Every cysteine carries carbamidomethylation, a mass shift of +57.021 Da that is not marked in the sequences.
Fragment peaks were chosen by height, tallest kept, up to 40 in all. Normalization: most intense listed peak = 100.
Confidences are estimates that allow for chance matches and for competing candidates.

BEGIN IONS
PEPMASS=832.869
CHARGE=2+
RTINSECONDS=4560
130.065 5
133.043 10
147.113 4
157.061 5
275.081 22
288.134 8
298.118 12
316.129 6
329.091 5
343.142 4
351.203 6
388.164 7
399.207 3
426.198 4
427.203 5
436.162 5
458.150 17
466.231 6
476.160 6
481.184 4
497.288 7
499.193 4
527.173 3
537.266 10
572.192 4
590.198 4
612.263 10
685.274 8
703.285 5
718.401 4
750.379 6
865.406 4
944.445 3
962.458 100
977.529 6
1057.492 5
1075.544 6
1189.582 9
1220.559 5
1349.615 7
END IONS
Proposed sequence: EWCNIPDNVADGFK
Match probability: 99%
Not ruled out: none close
PTMs: only the fixed ones; Bonds covered: 10 of 13; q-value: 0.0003; Source protein: Uncharacterized protein (EHO51_09220, A0A3G8MBM9); Protein positions: 89-102; Precursor neutral mass: 1663.723 Da; Residues the ladder does not order: E1-W2, N8-V9, G12-F13
Fragment assignments: 133.043 immonium C(cam), 147.113 y1, 275.081 int CN, 288.134 a2, 298.118 b2-H2O, 316.129 b2, 351.203 y3, 388.164 int CNI, 426.198 int PDNV, 458.150 b3-H2O, 466.231 y4, 476.160 b3, 537.266 y5, 572.192 b4-H2O, 590.198 b4, 612.263 int PDNVAD, 685.274 b5-H2O, 703.285 b5, 750.379 y7, 865.406 y8, 944.445 y9-H2O, 962.458 y9, 1075.544 y10, 1189.582 y11, 1349.615 y12

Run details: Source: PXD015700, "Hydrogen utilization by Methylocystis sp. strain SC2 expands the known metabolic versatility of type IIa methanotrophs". Species sampled: Methylocystis hydrogenophila. Sample conditions: strain: SC2; material: cells. Protease used: trypsin. The instrument was Q Exactive.